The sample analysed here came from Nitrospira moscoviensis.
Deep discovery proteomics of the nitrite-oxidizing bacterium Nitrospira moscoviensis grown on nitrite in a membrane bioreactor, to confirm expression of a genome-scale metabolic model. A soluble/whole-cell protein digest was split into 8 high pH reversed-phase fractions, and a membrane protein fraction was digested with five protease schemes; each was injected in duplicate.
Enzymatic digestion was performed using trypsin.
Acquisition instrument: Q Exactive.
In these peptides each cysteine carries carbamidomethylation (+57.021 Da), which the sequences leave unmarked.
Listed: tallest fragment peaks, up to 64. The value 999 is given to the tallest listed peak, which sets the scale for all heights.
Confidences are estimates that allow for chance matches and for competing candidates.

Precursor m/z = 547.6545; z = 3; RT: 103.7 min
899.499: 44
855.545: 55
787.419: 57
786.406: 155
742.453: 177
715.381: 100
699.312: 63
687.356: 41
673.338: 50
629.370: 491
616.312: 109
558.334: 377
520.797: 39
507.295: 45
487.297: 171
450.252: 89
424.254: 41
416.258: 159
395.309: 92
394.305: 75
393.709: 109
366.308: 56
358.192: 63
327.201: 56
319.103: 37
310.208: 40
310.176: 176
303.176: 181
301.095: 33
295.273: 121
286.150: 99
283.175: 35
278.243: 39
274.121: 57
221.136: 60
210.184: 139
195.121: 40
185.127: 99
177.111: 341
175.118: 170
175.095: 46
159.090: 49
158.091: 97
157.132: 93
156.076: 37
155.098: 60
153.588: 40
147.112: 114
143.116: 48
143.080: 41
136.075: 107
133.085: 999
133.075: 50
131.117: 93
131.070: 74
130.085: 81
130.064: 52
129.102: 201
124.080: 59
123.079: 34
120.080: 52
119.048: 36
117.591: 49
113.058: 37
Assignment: LCSALAVALLAAAIGAR
Conf.: almost certain, 99%
Modifications: only the fixed ones
Precursor error: -1.6 ppm
Intensity explained: 35%
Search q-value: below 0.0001
Protein: Cobalamin biosynthesis protein CobD (cobD, A0A0K2GAR1)
Position in protein: 297-313
Protein's organism: Nitrospira moscoviensis
Measured neutral mass: 1639.942 Da
Order not fixed by the main ion series: L1-C2, S3-A6, G15-A16
Annotation:
158.091 → y1-NH3
175.118 → y1
274.121 → b2
286.150 → y3-NH3
301.095 → internal-CSA-H2O
303.176 → y3
319.103 → internal-CSA
327.201 → internal-LAAA
416.258 → y4
487.297 → y5
558.334 → y6
616.312 → b6
629.370 → y7
715.381 → b7
742.453 → y8
855.545 → y9
899.499 → b9